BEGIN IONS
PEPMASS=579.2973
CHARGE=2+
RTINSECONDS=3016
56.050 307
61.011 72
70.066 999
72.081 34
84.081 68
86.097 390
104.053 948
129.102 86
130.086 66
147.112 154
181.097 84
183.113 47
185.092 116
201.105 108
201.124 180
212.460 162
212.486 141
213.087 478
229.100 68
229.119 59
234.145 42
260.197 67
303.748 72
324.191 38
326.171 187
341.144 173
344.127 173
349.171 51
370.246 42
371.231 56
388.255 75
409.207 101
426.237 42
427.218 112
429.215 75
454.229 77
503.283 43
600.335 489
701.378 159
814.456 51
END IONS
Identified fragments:
147.112  y1 +K
260.197  y2 +I
388.255  y3 +Q
503.283  y4 +D
600.335  y5 +P
701.378  y6 +T
814.456  y7 +L
229.100  b2 +MP
344.127  b3 +D
129.102  y1-H2O
130.086  y1-NH3
370.246  y3-H2O
371.231  y3-NH3
201.105  a2
185.092  int PD-CO
201.124  int DL-CO
213.087  int PD
229.119  int DL
326.171  int PDL
341.144  int PDQ
427.218  int PDLT
454.229  int PDQI
70.066  immonium P
84.081  immonium K-NH3
86.097  immonium L/I
104.053  immonium M
Putative peptide: MPDLTPDQIK, 0.99
Elemental formula: C50H84N12O17S; Theoretical neutral mass: 1156.5798 Da; Share of listed intensity explained: 81%; Bonds covered: 8 of 9; Source protein: Exopolysaccharide export protein/domain GumC/Wzc1 (GumC) (R53137_KAKDMLNK_00104, A0ABN9YNG7); Species: Fructobacillus tropaeoli; Measured neutral mass: 1156.580 Da; Order not shown by the fragments: M1-P2

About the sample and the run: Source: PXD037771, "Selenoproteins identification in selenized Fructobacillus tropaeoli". The origin of the sample is Fructobacillus tropaeoli. Recorded for this sample: strain: CRL 2034; material: cell-free extract; medium: MRSf; time: 24 h growth; extract: size-exclusion chromatography selenium peak fraction, trypsin digest. Protease for the digest: trypsin. Mass spectrometer: Q Exactive HF. Fragmentation method: HCD.